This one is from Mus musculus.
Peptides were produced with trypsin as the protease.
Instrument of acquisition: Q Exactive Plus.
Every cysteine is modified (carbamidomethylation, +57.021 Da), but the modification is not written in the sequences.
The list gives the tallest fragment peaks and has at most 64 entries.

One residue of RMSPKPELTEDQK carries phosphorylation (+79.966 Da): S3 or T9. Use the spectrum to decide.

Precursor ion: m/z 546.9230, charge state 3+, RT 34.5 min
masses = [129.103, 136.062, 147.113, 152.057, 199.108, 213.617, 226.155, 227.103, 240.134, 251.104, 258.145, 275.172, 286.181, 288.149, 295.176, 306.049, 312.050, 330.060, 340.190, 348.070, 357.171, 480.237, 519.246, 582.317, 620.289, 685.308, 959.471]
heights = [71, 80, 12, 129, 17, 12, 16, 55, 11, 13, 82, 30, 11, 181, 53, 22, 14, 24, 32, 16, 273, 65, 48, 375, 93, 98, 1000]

The modification lies on S3, hence RMS(ph)PKPELTEDQK. When tested against y(8) 2+ at 480.237, y(5) at 620.289 and y(8) at 959.471, the placement at S3 holds and the placement at T9 does not.

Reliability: almost certain, 99%
Fragment annotation: 959.471: y(8), 582.317: b(5)-H3PO4, 357.171: b(3)-H3PO4, 288.149: b(2), 685.308: internal PELTED, 620.289: y(5), 258.145: y(2)-NH3, 129.103: y(1)-H2O, 480.237: y(8) 2+, 227.103: internal PE, 519.246: y(4), 340.190: b(6)-H3PO4 2+, 275.172: y(2), 199.108: internal PE-CO, 226.155: internal PK, 147.113: y(1)